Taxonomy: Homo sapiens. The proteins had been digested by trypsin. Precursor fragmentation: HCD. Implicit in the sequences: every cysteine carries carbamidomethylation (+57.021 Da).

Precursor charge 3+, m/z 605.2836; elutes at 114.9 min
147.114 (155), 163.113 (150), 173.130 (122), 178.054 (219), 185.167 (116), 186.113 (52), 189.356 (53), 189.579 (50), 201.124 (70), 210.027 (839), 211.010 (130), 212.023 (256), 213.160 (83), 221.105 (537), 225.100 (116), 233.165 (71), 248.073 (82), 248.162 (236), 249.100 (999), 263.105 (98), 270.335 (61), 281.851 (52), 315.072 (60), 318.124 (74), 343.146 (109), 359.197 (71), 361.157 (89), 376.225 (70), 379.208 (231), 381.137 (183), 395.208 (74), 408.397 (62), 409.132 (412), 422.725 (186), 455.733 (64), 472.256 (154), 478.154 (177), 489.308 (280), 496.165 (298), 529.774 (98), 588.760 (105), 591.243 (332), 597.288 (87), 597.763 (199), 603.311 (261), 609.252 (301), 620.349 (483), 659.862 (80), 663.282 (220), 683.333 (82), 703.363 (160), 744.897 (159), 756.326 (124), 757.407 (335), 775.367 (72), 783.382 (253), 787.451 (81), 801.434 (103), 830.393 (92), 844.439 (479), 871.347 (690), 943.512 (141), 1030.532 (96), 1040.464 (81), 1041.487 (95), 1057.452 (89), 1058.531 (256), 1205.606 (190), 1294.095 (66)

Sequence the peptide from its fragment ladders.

Precursor m/z = 605.2836, charge = 3+, neutral mass = 1812.829 Da.

The y series goes from the C-terminus, and its starting value is water plus a proton (19.018):
y1 147.114: +128.096 = K
y2 248.162: +101.048 = T
y3 376.225: +128.063 = Q
y4 489.308: +113.083 = L/I
y5 620.349: +131.041 = M
y6 757.407: +137.058 = H
y7 844.439: +87.032 = S
y8 943.512: +99.073 = V
y9 1058.531: +115.019 = D
y10 1205.606: +147.075 = F
Delta (MH+ - last y): 608.23 = a gap (residues unknown)

Reading from the N-terminal end, the b series starts at a proton (1.007):
b2 249.100: +248.093 = a gap (could be M(+15.99) + T, in either order)
b3 409.132: +160.032 = C(+57.02)
b4 496.165: +87.033 = S
b5 609.252: +113.087 = L/I
b6 756.326: +147.074 = F
b7 871.347: +115.021 = D
b9 1057.452: +186.105 = a gap (could be S + V, in either order)

So far the sequence reads [gap 248.093]CSLFDVSHMLQTK, with masses in place of the unread parts. L stands for leucine or isoleucine, which have the same mass.

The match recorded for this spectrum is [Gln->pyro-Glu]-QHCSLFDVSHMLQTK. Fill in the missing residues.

The gap of 248.093 is [Gln->pyro-Glu]-QH, calculated 248.091.
Peptide mass: 1812.829 Da (calculated).

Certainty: firm, 99%
Peak labels: y1 = 147.11, internal-SL-CO = 173.13, internal-SL = 201.12, a2 = 221.11, internal-SH = 225.10, internal-CS = 248.07, y2 = 248.16, b2 = 249.10, internal-FD = 263.11, internal-CSL-H2O = 343.15, y3-NH3 = 359.20, internal-CSL = 361.16, y3 = 376.23, y6^2 = 379.21, a3 = 381.14, b3 = 409.13, y7^2 = 422.73, y8^2 = 472.26, b4-H2O = 478.15, y4 = 489.31, b4 = 496.17, y9^2 = 529.77, b10-H2O^2 = 588.76, b5-H2O = 591.24, b10^2 = 597.76, y10^2 = 603.31, b5 = 609.25, y5 = 620.35, b11^2 = 663.28, y12^2 = 703.36, b6 = 756.33, y6 = 757.41, y13^2 = 783.38, y7 = 844.44, b7 = 871.35, y8 = 943.51, b9 = 1057.45, y9 = 1058.53, y10 = 1205.61